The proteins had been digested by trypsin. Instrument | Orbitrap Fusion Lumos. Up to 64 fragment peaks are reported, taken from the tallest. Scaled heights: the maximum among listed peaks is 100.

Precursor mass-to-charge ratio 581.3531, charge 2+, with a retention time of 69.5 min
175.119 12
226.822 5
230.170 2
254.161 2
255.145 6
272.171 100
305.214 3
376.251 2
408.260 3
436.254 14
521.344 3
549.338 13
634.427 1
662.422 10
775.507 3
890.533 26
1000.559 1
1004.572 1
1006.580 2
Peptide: (tmtpro)-MIIIDPR
Confidence in the match: 99%
PTMs: a TMTpro tag on the N-terminus
Theoretical neutral mass: 1160.6912 Da
Mass error: +0.4 ppm
Intensity explained: 93%
Backbone bonds with an ion: 6 of 6
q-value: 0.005
Precursor neutral mass: 1160.692 Da
Residues the ladder does not order: none
Assignments:
272.17	y2
890.53	b5
436.25	b1
549.34	b2
175.12	y1
662.42	b3
255.15	y2-NH3
775.51	b4
408.26	a1
305.21	cleaved tag
521.34	a2
254.16	y2-H2O
634.43	a3